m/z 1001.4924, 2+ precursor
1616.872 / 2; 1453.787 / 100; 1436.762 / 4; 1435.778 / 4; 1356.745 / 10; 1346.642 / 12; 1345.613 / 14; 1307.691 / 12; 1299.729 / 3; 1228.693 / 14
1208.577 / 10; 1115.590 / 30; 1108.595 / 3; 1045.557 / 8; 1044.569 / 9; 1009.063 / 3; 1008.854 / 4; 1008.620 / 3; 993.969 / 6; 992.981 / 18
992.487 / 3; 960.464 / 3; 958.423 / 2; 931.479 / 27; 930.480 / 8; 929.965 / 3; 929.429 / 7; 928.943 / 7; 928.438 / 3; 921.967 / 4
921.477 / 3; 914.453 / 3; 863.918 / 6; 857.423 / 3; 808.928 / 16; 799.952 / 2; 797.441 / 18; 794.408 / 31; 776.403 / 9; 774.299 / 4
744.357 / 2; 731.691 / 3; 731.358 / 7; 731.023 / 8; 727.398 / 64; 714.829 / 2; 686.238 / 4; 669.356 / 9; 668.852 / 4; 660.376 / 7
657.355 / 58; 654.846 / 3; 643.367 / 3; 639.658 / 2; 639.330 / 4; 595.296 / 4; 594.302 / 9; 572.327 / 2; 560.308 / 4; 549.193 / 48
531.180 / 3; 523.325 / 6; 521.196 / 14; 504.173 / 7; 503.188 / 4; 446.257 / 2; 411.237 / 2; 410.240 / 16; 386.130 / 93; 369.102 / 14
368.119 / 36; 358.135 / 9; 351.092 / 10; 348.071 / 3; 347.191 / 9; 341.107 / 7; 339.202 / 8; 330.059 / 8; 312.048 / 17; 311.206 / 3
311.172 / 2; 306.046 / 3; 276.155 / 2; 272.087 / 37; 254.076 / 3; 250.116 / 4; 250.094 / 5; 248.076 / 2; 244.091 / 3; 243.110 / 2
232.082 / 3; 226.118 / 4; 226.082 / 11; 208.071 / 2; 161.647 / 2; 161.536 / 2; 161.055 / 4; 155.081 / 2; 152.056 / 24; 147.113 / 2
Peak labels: 147.113 y1, 276.155 y2, 347.191 y3, 446.257 y4, 560.308 y5, 657.355 y6, 794.408 y7, 931.479 y8, 1044.569 y9, 1115.590 y10, 1228.693 y11, 1299.729 y12, 1356.745 y13, 1453.787 y14, 727.398 y14++, 1616.872 y15, 808.928 y15++, 929.965 y17++, 272.087 b2, 386.130 b3, 549.193 b4, 774.299 b7, 958.423 b9, 1208.577 b11, 1345.613 b12, 863.918 b16++, 928.438 b17++, 776.403 y7-H2O, 914.453 y8-NH3, 1435.778 y14-H2O, 1436.762 y14-NH3, 857.423 y16-NH3++, 921.477 y17-NH3++, 254.076 b2-H2O, 368.119 b3-H2O, 369.102 b3-NH3, 531.180 b4-H2O, 686.238 b6-NH3, 244.091 a2, 358.135 a3, 521.196 a4, 992.487 precursor-H2O++, 992.981 precursor-NH3++, 155.081 int. PG, 226.118 int. PGA, 243.110 int. QN, 311.172 int. PNV, 339.202 int. PGAI, 410.240 int. PGAIA, 523.325 int. PGAIAI, 928.943 b17++ M+1
Interpretation: (+27.99)-DQNYPGAIAIHHPNVAEK
Match probability: 80%

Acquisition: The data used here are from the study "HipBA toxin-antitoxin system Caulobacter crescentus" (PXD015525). The biological material was derived from Caulobacter vibrioides NA1000. Sample conditions: strain: NA1000; material: cells; genotype: wild type; time: exponential phase; medium: PYE; extract: SCX fraction, IMAC phosphopeptide enrichment. The enzyme used for digestion was trypsin. Instrument and fragmentation method: Q Exactive, HCD.